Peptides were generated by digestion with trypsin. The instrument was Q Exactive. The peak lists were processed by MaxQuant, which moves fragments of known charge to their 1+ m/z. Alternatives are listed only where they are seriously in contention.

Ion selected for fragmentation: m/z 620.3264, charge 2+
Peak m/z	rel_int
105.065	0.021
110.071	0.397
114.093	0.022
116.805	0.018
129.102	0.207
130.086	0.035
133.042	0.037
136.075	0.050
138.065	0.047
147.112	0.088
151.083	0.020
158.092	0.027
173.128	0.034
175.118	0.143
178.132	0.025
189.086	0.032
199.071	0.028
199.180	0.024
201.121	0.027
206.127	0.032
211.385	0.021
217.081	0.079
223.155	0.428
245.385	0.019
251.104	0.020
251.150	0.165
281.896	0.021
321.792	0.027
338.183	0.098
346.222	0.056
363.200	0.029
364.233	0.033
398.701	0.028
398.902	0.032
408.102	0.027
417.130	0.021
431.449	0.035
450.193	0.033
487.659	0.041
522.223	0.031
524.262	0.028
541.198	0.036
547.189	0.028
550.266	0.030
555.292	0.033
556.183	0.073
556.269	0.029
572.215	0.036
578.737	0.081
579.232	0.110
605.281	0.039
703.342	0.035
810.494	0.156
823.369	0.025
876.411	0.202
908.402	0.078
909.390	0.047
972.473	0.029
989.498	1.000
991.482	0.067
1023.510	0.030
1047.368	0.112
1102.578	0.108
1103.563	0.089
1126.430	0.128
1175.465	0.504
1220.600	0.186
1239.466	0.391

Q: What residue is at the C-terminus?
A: It is arginine (R).

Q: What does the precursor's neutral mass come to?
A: Take the m/z, subtract 1.00728, multiply what remains by 2, and you get 1238.638 Da.

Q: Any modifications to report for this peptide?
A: Negative.

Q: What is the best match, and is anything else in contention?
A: {"HILQQQETSR": "99%"}

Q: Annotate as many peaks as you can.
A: 110.071 (imm. H); 158.092 (y1-NH3); 175.118 (y1); 189.086 (internal TS); 223.155 (a2); 251.150 (b2); 346.222 (b3-H2O); 363.200 (y3); 364.233 (b3); 524.262 (b9-H2O++); 876.411 (y7); 972.473 (y8-NH3); 989.498 (y8); 1102.578 (y9)

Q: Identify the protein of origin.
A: Isoform 2 of Probable helicase with zinc finger domain (HELZ, P42694-2), residues 684 to 693.